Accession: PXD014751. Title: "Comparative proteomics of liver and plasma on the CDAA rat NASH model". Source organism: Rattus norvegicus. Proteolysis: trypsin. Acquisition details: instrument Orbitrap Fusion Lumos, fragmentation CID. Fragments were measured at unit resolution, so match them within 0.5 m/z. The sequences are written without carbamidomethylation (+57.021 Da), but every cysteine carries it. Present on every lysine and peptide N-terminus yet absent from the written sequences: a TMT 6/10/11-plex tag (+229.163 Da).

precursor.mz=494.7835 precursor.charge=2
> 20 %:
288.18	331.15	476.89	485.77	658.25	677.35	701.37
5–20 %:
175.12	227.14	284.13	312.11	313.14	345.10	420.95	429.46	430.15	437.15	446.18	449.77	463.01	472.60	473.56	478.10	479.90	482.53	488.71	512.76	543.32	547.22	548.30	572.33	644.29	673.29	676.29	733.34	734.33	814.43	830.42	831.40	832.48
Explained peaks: y1 (175.12), y2 (288.18), b1 (345.10), b2 or y4 (446.18), precursor-H2O^2 (485.77), b3 or y5 (543.32), y6 (644.29), a5 (673.29), b5 (701.37), b6 (814.43)
Best hit: DTPASLR
Assignment confidence: 0.65
Neutral mass: 987.552 Da